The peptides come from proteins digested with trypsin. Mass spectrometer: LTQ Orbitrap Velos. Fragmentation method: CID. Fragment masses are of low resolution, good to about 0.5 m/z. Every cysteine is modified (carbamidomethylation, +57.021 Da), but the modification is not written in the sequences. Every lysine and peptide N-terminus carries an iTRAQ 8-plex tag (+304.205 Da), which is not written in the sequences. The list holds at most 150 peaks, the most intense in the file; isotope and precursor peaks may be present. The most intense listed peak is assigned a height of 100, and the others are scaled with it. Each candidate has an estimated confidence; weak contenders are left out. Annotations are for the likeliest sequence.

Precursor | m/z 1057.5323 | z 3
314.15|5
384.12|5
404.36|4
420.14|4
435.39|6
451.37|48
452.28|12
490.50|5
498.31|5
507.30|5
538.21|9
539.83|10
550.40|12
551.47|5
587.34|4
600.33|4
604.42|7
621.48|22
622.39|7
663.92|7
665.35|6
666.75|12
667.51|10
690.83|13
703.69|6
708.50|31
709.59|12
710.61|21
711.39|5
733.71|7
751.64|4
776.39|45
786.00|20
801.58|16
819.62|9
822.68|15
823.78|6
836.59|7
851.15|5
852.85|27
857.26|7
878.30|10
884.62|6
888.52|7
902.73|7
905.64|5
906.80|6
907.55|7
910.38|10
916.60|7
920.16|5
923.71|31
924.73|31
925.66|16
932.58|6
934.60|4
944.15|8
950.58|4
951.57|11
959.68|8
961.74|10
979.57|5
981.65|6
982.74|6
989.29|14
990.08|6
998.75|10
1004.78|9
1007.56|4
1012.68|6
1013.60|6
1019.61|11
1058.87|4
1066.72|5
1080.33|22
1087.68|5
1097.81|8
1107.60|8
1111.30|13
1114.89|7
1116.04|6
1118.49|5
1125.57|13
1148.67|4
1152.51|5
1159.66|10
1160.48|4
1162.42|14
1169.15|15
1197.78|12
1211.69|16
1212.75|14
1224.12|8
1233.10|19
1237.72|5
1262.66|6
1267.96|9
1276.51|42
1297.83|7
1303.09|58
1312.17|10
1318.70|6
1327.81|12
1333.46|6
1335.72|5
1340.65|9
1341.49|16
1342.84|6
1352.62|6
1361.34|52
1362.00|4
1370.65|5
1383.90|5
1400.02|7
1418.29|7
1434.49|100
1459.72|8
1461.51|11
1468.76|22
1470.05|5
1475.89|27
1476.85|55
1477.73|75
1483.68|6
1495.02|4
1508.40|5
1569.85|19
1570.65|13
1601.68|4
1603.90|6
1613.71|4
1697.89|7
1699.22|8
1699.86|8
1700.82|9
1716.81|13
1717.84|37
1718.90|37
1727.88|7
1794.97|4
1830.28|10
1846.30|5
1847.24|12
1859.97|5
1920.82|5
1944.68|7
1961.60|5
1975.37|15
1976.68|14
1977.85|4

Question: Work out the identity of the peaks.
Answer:
ion	m/z
y1	451.37
y2	550.40
y3	621.48
y4	708.50
y5	836.59
y11²⁺	801.58
y16²⁺	1111.30
b5	950.58
b7	1211.69
b8	1340.65
b9	1468.76
b10	1569.85
b11	1716.81
y3-NH3	604.42
y5-NH3	819.62
y6-H2O	905.64
y7-NH3	1019.61
b5-H2O	932.58
b10-H2O²⁺	776.39
b11-NH3	1699.86
b12²⁺ or y6	923.71
y1 isotope	452.28
y2 isotope	551.47
y3 isotope	622.39
y4 isotope	709.59
b7 isotope	1212.75
b11-NH3 isotope	1700.82

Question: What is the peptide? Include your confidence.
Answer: LQEFQNFEQTFEECISQSAVK [0.99]